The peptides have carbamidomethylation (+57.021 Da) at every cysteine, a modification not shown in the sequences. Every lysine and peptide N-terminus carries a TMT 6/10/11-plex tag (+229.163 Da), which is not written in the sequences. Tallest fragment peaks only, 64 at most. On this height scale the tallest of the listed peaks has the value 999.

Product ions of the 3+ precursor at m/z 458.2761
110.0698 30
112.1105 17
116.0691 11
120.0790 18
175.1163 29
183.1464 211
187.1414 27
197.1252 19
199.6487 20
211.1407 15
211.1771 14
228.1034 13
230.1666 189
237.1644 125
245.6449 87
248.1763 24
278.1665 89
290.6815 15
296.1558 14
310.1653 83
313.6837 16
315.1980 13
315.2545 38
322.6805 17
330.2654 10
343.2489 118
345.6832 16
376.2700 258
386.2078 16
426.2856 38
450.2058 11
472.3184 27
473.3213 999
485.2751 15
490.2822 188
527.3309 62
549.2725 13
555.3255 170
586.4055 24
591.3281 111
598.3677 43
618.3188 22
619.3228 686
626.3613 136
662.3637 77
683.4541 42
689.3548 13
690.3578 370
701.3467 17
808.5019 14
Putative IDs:
  IM[Oxidation]EAPIPK, 99%
PTMs: oxidation on M2
Elemental formula: C57[13C]8H111N11[15N]2O16S
Theoretical neutral mass: 1371.8202 Da
Intensity explained: 82%
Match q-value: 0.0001
Species: Mus musculus
Precursor neutral mass: 1371.806 Da
Peak assignments:
110.0698 30 none
112.1105 17 none
116.0691 11 none
120.0790 18 none
175.1163 29 none
183.1464 211 PI-CO internal
187.1414 27 none
197.1252 19 none
199.6487 20 none
211.1407 15 PI internal
211.1771 14 none
228.1034 13 none
230.1666 189 whole tag
237.1644 125 y(2)++
245.6449 87 none
248.1763 24 none
278.1665 89 none
290.6815 15 none
296.1558 14 none
310.1653 83 none
313.6837 16 none
315.1980 13 none
315.2545 38 a(1)+
322.6805 17 none
330.2654 10 none
343.2489 118 b(1)+
345.6832 16 none
376.2700 258 y(1)+
386.2078 16 none
426.2856 38 b(2)-CH4SO+
450.2058 11 none
472.3184 27 none
473.3213 999 y(2)+
485.2751 15 none
490.2822 188 b(2)+
527.3309 62 none
549.2725 13 none
555.3255 170 b(3)-CH4SO+
586.4055 24 y(3)+
591.3281 111 a(3)+
598.3677 43 none
618.3188 22 none
619.3228 686 b(3)+
626.3613 136 b(4)-CH4SO+
662.3637 77 a(4)+
683.4541 42 y(4)+
689.3548 13 none
690.3578 370 b(4)+
701.3467 17 none
808.5019 14 none

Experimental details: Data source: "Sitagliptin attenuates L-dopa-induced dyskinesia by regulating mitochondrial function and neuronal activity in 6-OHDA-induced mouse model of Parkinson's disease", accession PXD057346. The biological material was derived from Mus musculus. The sample: run type: fraction series; material: striatum; mixed conditions: vehicle + L-dopa and sitagliptin + L-dopa; fraction: fraction 01. The enzyme used for digestion was trypsin. Note that the data were acquired on Orbitrap Exploris 240 with HCD fragmentation.